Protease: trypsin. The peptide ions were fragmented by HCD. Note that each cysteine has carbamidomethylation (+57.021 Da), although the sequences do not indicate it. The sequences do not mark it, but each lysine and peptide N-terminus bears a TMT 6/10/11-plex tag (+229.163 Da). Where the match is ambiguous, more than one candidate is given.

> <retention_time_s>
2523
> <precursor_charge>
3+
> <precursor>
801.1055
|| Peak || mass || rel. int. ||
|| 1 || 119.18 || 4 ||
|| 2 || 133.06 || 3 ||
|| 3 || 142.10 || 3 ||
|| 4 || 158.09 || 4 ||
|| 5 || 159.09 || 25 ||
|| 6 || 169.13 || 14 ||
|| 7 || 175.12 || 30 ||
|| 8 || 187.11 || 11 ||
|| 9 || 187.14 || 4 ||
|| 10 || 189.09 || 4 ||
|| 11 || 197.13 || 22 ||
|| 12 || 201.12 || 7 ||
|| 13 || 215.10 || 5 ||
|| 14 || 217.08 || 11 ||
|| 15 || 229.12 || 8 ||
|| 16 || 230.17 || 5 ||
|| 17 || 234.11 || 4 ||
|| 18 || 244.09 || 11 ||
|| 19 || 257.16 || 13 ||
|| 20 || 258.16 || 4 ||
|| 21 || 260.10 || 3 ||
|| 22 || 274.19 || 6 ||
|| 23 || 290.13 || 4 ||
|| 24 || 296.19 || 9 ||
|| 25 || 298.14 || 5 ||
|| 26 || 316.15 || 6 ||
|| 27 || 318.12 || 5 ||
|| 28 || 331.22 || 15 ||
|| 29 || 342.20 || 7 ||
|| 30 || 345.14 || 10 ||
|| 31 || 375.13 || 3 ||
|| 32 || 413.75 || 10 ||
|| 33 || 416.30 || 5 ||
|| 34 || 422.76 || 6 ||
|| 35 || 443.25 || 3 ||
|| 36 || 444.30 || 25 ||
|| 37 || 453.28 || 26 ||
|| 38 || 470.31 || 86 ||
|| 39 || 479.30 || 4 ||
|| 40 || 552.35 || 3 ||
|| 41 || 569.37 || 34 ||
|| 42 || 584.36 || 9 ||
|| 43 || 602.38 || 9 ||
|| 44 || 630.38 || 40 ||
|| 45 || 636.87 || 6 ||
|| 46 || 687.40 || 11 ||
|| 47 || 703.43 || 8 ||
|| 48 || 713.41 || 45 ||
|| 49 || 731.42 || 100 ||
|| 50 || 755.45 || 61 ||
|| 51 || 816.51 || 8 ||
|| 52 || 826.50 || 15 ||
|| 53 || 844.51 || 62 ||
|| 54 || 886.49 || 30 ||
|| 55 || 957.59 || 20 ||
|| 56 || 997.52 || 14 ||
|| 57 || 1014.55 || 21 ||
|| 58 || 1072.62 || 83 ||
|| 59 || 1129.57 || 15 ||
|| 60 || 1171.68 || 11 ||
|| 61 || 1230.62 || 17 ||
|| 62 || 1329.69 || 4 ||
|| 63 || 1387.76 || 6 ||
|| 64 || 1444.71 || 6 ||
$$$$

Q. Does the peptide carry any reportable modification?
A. No, none to report.

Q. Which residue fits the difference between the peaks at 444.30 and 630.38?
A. Spacing 186.08 -> tryptophan (W), residue mass 186.08.

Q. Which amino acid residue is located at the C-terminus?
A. That is arginine (R).

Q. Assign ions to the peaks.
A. y1 at 175.12 | y2 at 274.19 | y4 at 470.31 | y5 at 569.37 | y6 at 755.45 | y7 at 886.49 | y8 at 1014.55 | y9 at 1129.57 | y10 at 1230.62 | y11 at 1329.69 | y12 at 1444.71 | b1 at 331.22 | b2 at 444.30 | b3 at 630.38 | b4 at 731.42 | b5 at 844.51 | b6 at 957.59 | b7 at 1072.62 | b8 at 1171.68 | b10 at 1387.76 | y1-NH3 at 158.09 | y2-NH3 at 257.16 | y4-NH3 at 453.28 | y5-NH3 at 552.35 | y8-NH3 at 997.52 | b4-H2O at 713.41 | b5-H2O at 826.50 | a2 at 416.30 | a3 at 602.38 | a4 at 703.43 | a5 at 816.51 | VP-CO internal at 169.13 | DV-CO internal at 187.11 | TD-CO internal at 189.09 | VP internal at 197.13 | VT internal at 201.12 | DV internal at 215.10 | TD internal at 217.08 | LD internal at 229.12 | DQ internal at 244.09 | QM internal at 260.10 | MW-CO internal at 290.13 | VPV internal at 296.19 | DVT-H2O internal at 298.14 | DVT internal at 316.15 | MW internal at 318.12 | ILD internal at 342.20 | TDQ internal at 345.14 | DQM internal at 375.13 | TILD internal at 443.25 | immonium W at 159.09 | whole tag at 230.17

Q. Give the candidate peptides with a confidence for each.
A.
1) TLWTILDVTDQMWVPVVR, probability 0.99